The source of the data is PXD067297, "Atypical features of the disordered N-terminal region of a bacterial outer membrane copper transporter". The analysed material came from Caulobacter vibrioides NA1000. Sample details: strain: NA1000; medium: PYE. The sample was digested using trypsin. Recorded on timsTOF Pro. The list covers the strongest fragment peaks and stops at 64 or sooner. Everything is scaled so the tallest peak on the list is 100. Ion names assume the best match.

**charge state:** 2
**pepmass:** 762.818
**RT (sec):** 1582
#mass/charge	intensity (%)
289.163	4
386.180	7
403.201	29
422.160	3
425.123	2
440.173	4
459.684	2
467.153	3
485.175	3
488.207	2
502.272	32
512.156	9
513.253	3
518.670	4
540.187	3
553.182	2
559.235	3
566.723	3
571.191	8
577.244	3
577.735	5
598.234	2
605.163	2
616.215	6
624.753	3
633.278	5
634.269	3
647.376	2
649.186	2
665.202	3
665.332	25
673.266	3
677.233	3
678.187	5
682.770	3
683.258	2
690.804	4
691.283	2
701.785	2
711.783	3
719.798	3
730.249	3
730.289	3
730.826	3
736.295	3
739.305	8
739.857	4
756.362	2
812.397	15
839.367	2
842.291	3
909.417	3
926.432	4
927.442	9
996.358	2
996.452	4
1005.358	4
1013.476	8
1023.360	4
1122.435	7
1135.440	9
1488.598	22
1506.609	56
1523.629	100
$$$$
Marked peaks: 289.163 (y2 +NR); 403.201 (y3 +N); 502.272 (y4 +V); 665.332 (y5 +Y); 812.397 (y6 +F); 926.432 (y7 +N); 1013.476 (y8 +S); 690.804 (y11^2 +D[Cation:Al]LD); 512.156 (b5); 1023.360 (b9); 1122.435 (b10 +V); 386.180 (y3-17); 909.417 (y7-17); 996.452 (y8-17); 842.291 (b8-18); 1005.358 (b9-18); 425.123 (int. GD[Cation:Al]LD)
Putative peptide: SGDLDSNFYVNNR, carrying an aluminium ion in place of three protons (+23.958 Da) at an undetermined site
ID confidence: 0.90
Organism: Caulobacter vibrioides | Observed mass: 1523.621 Da